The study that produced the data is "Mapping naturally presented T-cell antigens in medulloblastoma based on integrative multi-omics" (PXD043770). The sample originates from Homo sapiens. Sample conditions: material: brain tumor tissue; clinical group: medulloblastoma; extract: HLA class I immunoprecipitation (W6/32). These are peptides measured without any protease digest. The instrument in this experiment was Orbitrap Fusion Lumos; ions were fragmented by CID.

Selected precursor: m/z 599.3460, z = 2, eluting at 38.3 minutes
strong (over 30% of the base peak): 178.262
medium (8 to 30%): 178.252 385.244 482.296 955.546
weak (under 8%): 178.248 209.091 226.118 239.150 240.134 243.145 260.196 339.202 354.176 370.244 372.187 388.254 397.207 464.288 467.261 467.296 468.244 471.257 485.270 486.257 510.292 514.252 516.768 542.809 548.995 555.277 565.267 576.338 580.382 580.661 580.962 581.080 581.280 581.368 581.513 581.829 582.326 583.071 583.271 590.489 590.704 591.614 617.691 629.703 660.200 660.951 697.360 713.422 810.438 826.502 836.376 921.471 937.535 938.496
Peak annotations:
  260.196 y(2)
  388.254 y(3)
  713.422 y(6)
  826.502 y(7)
  955.546 y(8)
  243.145 b(2)
  372.187 b(3)
  485.270 b(4)
  810.438 b(7)
  938.496 b(8)
  370.244 y(3)-18
  581.368 y(5)-17
  937.535 y(8)-18
  226.118 b(2)-17
  354.176 b(3)-18
  467.261 b(4)-18
  468.244 b(4)-17
  583.271 b(5)-17
  397.207 b(7)-17^2+
  921.471 b(8)-17
  339.202 PIQ internal
  467.296 PIQK internal
  486.257 KELD internal
Putative peptide: NKELDPIQKL, probability 0.99
Modifications: none | Calculated monoisotopic mass: 1196.6765 Da | Share of listed intensity explained: 31%